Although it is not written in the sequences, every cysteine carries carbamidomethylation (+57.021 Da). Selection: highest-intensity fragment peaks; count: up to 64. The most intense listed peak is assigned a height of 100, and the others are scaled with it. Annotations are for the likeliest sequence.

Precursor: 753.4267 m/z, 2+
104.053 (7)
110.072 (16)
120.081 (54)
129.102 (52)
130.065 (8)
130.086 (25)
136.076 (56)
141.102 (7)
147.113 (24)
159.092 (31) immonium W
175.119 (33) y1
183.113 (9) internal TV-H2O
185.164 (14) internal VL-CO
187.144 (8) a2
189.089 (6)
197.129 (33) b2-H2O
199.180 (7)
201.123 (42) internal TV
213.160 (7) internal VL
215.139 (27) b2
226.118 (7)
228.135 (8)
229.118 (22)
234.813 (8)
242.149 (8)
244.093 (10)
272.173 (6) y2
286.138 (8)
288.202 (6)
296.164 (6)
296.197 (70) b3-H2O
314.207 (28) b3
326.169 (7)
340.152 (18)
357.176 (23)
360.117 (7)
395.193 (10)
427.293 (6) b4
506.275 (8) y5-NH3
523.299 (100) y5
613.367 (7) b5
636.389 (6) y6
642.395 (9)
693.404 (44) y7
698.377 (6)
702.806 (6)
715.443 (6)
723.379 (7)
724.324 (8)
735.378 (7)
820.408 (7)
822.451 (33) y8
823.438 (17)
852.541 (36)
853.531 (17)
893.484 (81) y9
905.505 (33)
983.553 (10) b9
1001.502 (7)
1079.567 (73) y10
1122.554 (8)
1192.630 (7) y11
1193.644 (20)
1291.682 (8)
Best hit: LTVLWAEGLPGPPR (prob. 99%)
Intensity explained: 53%
Observed mass: 1504.839 Da
Residues whose order the peaks leave open: L1-T2, P10-P12

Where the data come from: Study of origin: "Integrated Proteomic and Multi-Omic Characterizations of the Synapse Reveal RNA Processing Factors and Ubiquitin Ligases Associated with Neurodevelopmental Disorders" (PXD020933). The study's record names Homo sapiens and Mus musculus. Conditions of this sample: strain: hiPSC-derived induced neurons; material: induced neurons; time: 3 weeks; extract: postsynaptic density fraction. The protease used was trypsin. Instrument = Q Exactive; fragmentation = HCD.